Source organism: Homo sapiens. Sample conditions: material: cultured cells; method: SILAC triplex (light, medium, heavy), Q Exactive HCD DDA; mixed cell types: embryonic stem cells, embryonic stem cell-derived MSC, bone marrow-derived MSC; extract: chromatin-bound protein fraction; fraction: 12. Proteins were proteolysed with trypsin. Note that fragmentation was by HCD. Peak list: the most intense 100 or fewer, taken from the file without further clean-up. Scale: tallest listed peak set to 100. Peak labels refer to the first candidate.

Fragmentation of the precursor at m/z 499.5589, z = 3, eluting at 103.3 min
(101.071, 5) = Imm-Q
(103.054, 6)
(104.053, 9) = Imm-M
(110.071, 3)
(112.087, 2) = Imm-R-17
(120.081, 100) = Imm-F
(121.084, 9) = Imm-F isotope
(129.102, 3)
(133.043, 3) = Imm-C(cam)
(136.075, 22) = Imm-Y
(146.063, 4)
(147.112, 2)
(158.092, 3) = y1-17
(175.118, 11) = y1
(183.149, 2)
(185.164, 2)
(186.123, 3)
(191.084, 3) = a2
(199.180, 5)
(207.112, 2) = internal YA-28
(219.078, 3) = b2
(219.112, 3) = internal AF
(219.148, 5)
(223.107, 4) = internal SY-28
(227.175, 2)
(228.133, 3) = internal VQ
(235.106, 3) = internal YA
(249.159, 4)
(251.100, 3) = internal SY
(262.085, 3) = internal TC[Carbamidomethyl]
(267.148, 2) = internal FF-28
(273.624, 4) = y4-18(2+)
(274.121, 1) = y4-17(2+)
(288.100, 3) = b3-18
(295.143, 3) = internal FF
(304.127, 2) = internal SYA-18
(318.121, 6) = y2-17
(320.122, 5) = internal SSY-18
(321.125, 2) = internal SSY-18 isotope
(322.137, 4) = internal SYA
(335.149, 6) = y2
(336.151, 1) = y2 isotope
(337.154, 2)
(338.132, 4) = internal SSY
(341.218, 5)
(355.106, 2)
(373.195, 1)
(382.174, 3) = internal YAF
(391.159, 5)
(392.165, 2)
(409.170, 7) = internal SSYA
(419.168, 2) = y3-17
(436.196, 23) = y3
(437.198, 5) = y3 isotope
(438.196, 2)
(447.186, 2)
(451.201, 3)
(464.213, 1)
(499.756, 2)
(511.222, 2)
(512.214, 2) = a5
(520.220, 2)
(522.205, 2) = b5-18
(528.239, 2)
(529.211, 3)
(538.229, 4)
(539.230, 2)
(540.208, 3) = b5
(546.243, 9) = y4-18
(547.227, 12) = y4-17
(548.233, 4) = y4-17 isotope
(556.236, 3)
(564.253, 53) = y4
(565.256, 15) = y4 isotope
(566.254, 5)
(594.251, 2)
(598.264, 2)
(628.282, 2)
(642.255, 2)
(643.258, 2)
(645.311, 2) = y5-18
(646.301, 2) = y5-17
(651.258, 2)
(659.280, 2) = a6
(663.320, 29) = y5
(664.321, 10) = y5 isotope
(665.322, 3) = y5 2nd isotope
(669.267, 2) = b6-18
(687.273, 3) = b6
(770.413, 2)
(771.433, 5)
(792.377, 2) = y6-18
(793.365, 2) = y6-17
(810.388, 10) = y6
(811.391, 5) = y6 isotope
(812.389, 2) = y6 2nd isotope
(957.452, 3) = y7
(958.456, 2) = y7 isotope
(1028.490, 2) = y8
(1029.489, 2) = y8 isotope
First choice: MSSYAFFVQTC[Carbamidomethyl]R
Est. probability: 0.90
Calculated monoisotopic mass: 1495.6588 Da | Mass error: -2.6 ppm | Explained intensity: 80% | Precursor neutral mass: 1495.655 Da | Order not shown by the fragments: M1-S2, S3-Y4